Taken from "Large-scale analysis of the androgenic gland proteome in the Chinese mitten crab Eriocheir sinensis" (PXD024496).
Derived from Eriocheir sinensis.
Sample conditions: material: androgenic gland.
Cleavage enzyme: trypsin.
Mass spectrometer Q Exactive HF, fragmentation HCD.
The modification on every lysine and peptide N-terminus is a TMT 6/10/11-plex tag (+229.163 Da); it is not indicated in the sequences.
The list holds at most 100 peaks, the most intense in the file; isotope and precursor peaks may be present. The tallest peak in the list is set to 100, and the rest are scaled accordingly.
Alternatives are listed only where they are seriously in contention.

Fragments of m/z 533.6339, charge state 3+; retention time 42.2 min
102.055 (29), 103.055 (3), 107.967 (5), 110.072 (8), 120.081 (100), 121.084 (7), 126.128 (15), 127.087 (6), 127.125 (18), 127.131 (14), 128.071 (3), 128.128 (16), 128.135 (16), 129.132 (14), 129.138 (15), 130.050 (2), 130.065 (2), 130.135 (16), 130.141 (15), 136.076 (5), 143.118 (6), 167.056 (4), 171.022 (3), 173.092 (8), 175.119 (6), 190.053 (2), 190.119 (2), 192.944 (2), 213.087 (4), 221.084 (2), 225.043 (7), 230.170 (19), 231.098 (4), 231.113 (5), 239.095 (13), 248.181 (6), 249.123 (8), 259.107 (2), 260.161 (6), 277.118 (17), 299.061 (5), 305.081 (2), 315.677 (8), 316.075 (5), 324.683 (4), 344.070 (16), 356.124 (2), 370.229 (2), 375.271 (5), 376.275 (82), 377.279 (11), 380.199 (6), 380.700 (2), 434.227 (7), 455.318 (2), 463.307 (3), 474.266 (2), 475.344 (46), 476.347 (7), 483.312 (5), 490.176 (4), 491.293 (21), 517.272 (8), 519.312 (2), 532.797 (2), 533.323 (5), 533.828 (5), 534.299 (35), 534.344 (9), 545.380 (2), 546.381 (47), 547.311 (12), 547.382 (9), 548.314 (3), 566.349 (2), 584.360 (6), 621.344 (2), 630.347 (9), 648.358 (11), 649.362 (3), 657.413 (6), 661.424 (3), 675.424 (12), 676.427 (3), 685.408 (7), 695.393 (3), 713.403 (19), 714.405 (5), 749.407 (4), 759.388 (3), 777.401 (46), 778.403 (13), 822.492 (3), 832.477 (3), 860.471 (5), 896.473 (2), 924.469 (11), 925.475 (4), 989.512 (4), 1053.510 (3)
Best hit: M(ox)GLTEFQ(deam)AVK [almost certain]
Modifications: oxidation on M1 and deamidation on Q7; Elemental formula: C66[13C]8H121N13[15N]2O21S; Monoisotopic mass: 1597.8791 Da; Mass error: +0.5 ppm; Bonds covered: 8 of 9; Order taken from the database: M1-G2
Peak assignments:
ion	m/z
y(1) +K	376.275
y(2) +V	475.344
y(3) +A	546.381
y(4) +Q(deam)	675.424
y(5) +F	822.492
b(2) +M(ox)G	434.227
b(3) +L	547.311
b(4) +T	648.358
b(5) +E	777.401
b(6) +F	924.469
b(7) +Q(deam)	1053.510
y(4)-H2O	657.413
b(2)-CH4SO	370.229
b(3)-CH4SO	483.312
b(4)-CH4SO	584.360
b(4)-H2O	630.347
b(5)-CH4SO	713.403
b(5)-H2O	759.388
b(6)-CH4SO	860.471
b(7)-CH4SO	989.512
a(3)	519.312
a(5)	749.407
a(6)	896.473
int TE-H2O	213.087
int TE	231.098
int EF-CO	249.123
int EF-H2O	259.107
int EF	277.118
imm. E	102.055
imm. F	120.081
whole tag	230.170
reporter	126.128
reporter	127.125
reporter	127.131
reporter	128.128
reporter	128.135
reporter	129.132
reporter	129.138
reporter	130.135
reporter	130.141
imm. F isotope	121.084
y(1) isotope	377.279
y(2) isotope	476.347
y(3) isotope	547.382
b(3) isotope	548.314
b(4) isotope	649.362
y(4) isotope	676.427
b(5)-CH4SO isotope	714.405
b(5) isotope	778.403
b(6) isotope	925.475